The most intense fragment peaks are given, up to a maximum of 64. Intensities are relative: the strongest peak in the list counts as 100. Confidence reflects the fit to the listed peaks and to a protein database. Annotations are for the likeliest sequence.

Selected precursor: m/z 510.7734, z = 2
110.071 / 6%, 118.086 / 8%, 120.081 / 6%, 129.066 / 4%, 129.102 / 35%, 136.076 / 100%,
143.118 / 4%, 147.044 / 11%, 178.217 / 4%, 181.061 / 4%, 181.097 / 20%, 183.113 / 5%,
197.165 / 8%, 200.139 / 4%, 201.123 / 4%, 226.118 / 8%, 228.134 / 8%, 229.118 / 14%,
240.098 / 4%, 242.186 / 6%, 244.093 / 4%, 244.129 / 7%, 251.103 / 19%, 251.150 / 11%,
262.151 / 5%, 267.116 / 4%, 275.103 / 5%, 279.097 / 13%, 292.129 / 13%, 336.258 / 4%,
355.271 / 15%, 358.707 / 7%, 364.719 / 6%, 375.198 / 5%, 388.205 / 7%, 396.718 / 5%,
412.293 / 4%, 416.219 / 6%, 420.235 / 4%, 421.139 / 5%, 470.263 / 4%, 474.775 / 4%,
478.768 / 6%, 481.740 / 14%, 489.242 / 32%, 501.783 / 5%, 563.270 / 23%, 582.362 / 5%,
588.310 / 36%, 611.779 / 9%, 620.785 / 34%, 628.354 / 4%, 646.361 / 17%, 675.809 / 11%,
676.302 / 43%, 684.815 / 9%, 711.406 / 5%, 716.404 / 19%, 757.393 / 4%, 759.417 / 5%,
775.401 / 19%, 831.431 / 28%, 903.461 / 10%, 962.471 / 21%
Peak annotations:
| m/z | ion |
|---|---|
| 118.086 | y1 +V |
| 242.186 | b2 +KL |
| 355.271 | b3 +L |
| 412.293 | b4 +G |
| 646.361 | b6 +SM(+15.99) |
| 775.401 | b7 +E |
| 388.205 | b7++ |
| 903.461 | b8 +Q |
| 228.134 | y2-H2O |
| 229.118 | y2-NH3 |
| 582.362 | b6-CH4SO |
| 628.354 | b6-H2O |
| 711.406 | b7-CH4SO |
| 757.393 | b7-H2O |
Top candidate: KLLGSM(+15.99)EQV (good, 90%)
Molecular formula: C43H77N11O15S
Error: +0.1 ppm
Matched intensity: 16%
Source protein: Integrator complex subunit 4 (INTS4, Q96HW7)
Position in protein: 304-312
Taxon: Homo sapiens
Measured neutral mass: 1019.532 Da
Residues the ladder does not order: K1-L2, S5-M6

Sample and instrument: Taxon: Homo sapiens. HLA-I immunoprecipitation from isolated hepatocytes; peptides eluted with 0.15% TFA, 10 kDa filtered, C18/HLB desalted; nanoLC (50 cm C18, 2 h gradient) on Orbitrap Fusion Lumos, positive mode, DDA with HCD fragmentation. Recorded for this sample: extract: HLA-I bound peptides (immunoprecipitation). There was no protease digestion in this experiment. Fragmentation by HCD; spectra measured on Orbitrap Fusion Lumos.